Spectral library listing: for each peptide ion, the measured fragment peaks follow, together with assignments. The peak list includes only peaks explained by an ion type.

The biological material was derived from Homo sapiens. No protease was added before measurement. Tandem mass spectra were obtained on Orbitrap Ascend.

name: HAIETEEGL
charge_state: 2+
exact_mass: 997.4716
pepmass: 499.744
masses: [110.071,132.102,171.113,189.124,209.104,322.188,451.231,552.284,663.312,681.320,782.369,810.365,867.387]
heights: [429,719,215,489,396,243,433,239,301,811,1000,672,774]
assignment: ["H immonium","y1","y2-18","y2","b2","b3","b4","b5","b6-18","b6","a7","b7","b8"]
Confidence: firm, 99%

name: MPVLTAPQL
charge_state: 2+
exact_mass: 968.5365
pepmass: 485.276
masses: [132.102,169.134,197.129,201.105,226.119,242.150,243.134,310.159,310.213,328.169,340.187,357.213,411.260,413.257,428.250,441.254,482.297,524.290,542.300,585.344,595.328,613.338,692.382,710.391,838.448]
heights: [272,168,197,39,442,81,103,48,191,170,519,227,61,50,40,96,285,151,97,83,712,1000,60,84,138]
assignment: ["y1","int(PV-28)","int(PV)","a2","int(PQ)","y2-18","y2-17","b3-18","int(PVL)","b3","y3-17","y3","int(PVLT)","a4","y4","b4","int(PVLTA)","b5-18","b5","a6","b6-18","b6","b7-18","b7","b8"]
Confidence: firm, 98%

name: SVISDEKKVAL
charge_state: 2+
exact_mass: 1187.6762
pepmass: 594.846
masses: [159.113,187.108,203.139,335.220,430.302,436.247,493.780,529.298,558.401,687.440,802.465,871.491,887.485,889.501,986.555,1002.583,1188.684]
heights: [326,95,39,17,43,21,24,23,21,42,43,150,46,316,36,685,1000]
assignment: ["a2","b2","y2","y6-18^2","y4","y8-18^2","b9^2","b10^2","y5","y6","y7","y8-18","b8","y8","b9","y9","parent"]
Confidence: firm, 99%

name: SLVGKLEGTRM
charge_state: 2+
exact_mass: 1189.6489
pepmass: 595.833
masses: [173.129,201.124,417.728,446.241,464.229,593.273,706.356,834.453,891.474,990.541,1190.657]
heights: [172,35,25,71,54,69,163,49,271,278,1000]
assignment: ["a2","b2","y7^2","y8^2","y4","y5","y6","y7","y8","y9","parent"]
Confidence: firm, 99%